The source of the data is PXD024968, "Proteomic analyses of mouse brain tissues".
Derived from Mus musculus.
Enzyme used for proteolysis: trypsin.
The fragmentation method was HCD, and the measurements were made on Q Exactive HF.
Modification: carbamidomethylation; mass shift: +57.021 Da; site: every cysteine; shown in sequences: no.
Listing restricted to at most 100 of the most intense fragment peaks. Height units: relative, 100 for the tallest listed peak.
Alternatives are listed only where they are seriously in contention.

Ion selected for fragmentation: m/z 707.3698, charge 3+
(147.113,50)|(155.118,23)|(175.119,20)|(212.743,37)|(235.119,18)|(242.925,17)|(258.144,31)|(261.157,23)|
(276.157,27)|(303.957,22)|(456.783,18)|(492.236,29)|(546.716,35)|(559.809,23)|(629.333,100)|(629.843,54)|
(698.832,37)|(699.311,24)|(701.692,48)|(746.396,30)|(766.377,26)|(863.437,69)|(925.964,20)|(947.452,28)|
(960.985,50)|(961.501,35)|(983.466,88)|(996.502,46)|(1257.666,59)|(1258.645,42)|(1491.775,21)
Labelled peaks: 147.113 -> y1 | 235.119 -> int(PH) | 258.144 -> y2-H2O | 276.157 -> y2 | 701.692 -> precursor-NH3^3+ | 746.396 -> y13^2+ | 766.377 -> b14^2+ | 863.437 -> b8 | 960.985 -> y17^2+ | 996.502 -> y18^2+ | 1257.666 -> y11 | 1491.775 -> y13
Top hit: KAAETQPHPQEEGKTLVEK [good]
Modifications: none | Precursor mass error: -1.6 ppm | Cleavages seen: 7 of 18 | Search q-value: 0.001 | Protein's organism: Mus musculus | Neutral mass: 2119.088 Da | Order not fixed by the main ion series: A3-Q6, P7-H8, P9-K14, T15-V17